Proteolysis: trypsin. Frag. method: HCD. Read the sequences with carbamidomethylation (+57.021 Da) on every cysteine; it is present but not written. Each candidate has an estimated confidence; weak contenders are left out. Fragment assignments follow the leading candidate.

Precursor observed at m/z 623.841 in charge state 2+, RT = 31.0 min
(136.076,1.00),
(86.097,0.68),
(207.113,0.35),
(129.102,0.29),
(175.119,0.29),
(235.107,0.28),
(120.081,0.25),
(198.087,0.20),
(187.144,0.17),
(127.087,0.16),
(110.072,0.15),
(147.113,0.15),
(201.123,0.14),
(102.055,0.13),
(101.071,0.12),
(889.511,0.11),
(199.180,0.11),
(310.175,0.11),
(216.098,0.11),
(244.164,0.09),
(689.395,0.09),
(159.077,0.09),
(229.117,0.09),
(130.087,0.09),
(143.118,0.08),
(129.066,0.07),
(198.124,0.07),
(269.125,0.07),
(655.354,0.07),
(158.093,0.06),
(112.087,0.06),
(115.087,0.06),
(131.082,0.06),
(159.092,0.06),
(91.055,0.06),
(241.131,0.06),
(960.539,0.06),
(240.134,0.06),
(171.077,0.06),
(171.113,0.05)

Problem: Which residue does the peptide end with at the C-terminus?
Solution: R, that is, arginine.

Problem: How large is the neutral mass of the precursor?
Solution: The neutral mass is 1245.667 Da, from (m/z − 1.00728) × 2.

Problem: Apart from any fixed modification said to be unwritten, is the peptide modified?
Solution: No, none to report.

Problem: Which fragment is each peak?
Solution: 175.119 y1, 689.395 y6, 889.511 y8, 960.539 y9, 129.066 b2, 216.098 b3, 158.093 y1-NH3, 198.087 b3-H2O, 269.125 b4-H2O, 101.071 a2, 86.097 imm. L/I, 112.087 imm. R-NH3

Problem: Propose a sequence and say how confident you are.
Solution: AGSAASLSTLVNR (high)